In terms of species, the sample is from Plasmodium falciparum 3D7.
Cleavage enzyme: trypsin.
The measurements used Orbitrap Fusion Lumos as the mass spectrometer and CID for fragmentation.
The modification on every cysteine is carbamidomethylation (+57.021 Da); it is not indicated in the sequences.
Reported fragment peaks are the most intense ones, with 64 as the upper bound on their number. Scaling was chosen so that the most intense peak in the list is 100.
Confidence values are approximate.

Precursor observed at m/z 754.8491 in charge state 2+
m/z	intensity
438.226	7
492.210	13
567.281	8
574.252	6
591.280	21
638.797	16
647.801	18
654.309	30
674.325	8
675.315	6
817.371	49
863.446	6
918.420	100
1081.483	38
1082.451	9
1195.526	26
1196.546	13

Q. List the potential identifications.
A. VDVNYTYSEQYK (0.99)

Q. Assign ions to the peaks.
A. 918.420 -> y_7; 817.371 -> y_6; 1081.483 -> y_8; 654.309 -> y_5; 1195.526 -> y_9; 591.280 -> b_5; 647.801 -> y_10(2+); 638.797 -> y_10-18(2+); 492.210 -> int(DVNY); 567.281 -> y_4; 574.252 -> b_5-17

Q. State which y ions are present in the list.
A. y4, y5, y6, y7, y8, y9 and y10.